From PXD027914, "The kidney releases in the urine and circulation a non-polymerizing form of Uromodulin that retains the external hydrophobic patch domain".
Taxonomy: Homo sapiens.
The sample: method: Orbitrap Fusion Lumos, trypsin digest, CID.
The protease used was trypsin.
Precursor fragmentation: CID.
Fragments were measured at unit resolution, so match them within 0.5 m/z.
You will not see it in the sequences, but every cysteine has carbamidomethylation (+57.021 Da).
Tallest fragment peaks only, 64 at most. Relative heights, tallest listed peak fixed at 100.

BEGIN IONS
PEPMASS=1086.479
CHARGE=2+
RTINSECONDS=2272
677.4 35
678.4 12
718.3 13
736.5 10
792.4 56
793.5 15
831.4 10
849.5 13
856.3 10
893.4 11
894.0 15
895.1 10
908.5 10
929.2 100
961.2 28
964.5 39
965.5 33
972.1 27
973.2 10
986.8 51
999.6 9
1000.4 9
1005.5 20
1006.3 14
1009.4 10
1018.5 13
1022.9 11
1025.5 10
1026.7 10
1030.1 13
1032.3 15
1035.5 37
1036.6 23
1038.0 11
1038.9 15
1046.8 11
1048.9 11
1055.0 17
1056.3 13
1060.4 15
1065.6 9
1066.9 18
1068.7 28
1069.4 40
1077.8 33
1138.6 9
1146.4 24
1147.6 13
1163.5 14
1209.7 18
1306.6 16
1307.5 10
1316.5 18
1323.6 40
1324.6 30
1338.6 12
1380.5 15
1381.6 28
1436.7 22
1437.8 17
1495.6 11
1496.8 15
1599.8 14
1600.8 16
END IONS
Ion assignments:
* 677.4 = y6
* 678.4 = y6 M+1
* 718.3 = b7-H2O
* 736.5 = b7
* 792.4 = y7
* 793.5 = y7 M+1
* 831.4 = b8-H2O
* 849.5 = b8
* 893.4 = y16^2
* 929.2 = y17^2
* 964.5 = y9
* 986.8 = y18^2
* 1009.4 = b9
* 1018.5 = y10-NH3
* 1030.1 = y19^2
* 1035.5 = y10
* 1036.6 = y10 M+1
* 1077.8 = p-H2O^2
* 1163.5 = y11
* 1306.6 = y12-NH3
* 1307.5 = y12-NH3 M+1
* 1323.6 = y12
* 1324.6 = y12 M+1
* 1380.5 = b13
* 1436.7 = y13
* 1437.8 = y13 M+1
* 1495.6 = b14
* 1599.8 = y14
* 1600.8 = y14 M+1
Potential peptides:
* LSDAGQ[Deamidated]YLCQAGDDSNSNKK	0.95
Chemical formula: C87H138N26O37S; Calculated monoisotopic mass: 2170.9437 Da; Intensity explained: 55%; Cleavages seen: 12 of 19; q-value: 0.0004; Source protein: Polymeric immunoglobulin receptor (PIGR, P01833); Location: 212-231; Taxon: Homo sapiens; Precursor neutral mass: 2170.943 Da; Residues the ladder does not order: G5-Q6, G12-D13, S15-K20